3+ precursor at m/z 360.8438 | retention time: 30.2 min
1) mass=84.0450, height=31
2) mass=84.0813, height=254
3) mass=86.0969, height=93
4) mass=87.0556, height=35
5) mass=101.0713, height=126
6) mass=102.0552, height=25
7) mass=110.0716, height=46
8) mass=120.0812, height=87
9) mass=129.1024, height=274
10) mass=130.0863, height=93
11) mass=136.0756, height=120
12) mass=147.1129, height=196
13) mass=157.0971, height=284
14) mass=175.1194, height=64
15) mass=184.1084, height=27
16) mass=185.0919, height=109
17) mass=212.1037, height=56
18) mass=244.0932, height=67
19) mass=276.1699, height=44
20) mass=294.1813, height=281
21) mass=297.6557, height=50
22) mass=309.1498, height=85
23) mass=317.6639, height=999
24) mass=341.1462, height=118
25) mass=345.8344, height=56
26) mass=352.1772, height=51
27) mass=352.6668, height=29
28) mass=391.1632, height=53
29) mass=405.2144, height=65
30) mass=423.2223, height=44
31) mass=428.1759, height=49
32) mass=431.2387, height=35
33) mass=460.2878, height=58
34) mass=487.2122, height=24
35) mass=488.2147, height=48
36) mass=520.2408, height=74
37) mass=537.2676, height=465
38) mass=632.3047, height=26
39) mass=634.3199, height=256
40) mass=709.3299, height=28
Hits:
1. [Carbamidomethyl]-ADKDYHFK - 60%
2. AD[Carbamidomethyl]KDYHFK - 15%
The peaks do not settle the modification site.
Observed mass: 1079.510 Da
Fragment annotation, assuming the first:
1) mass=84.0450, height=31 <unassigned>
2) mass=84.0813, height=254 <imm K-NH3>
3) mass=86.0969, height=93 <unassigned>
4) mass=87.0556, height=35 <unassigned>
5) mass=101.0713, height=126 <a1>
6) mass=102.0552, height=25 <unassigned>
7) mass=110.0716, height=46 <imm H>
8) mass=120.0812, height=87 <imm F>
9) mass=129.1024, height=274 <y1-H2O>
10) mass=130.0863, height=93 <y1-NH3>
11) mass=136.0756, height=120 <imm Y>
12) mass=147.1129, height=196 <y1>
13) mass=157.0971, height=284 <unassigned>
14) mass=175.1194, height=64 <unassigned>
15) mass=184.1084, height=27 <unassigned>
16) mass=185.0919, height=109 <unassigned>
17) mass=212.1037, height=56 <unassigned>
18) mass=244.0932, height=67 <b2>
19) mass=276.1699, height=44 <y2-H2O>
20) mass=294.1813, height=281 <y2>
21) mass=297.6557, height=50 <y4^2>
22) mass=309.1498, height=85 <unassigned>
23) mass=317.6639, height=999 <unassigned>
24) mass=341.1462, height=118 <unassigned>
25) mass=345.8344, height=56 <unassigned>
26) mass=352.1772, height=51 <unassigned>
27) mass=352.6668, height=29 <unassigned>
28) mass=391.1632, height=53 <unassigned>
29) mass=405.2144, height=65 <unassigned>
30) mass=423.2223, height=44 <unassigned>
31) mass=428.1759, height=49 <unassigned>
32) mass=431.2387, height=35 <y3>
33) mass=460.2878, height=58 <unassigned>
34) mass=487.2122, height=24 <b4>
35) mass=488.2147, height=48 <unassigned>
36) mass=520.2408, height=74 <unassigned>
37) mass=537.2676, height=465 <unassigned>
38) mass=632.3047, height=26 <unassigned>
39) mass=634.3199, height=256 <unassigned>
40) mass=709.3299, height=28 <y5>

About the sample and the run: Sample organism: Homo sapiens. Recorded for this sample: material: cells; extract: anti-Flag immunoprecipitation. The digesting enzyme was trypsin. Which instrument and fragmentation? Q Exactive HF and HCD.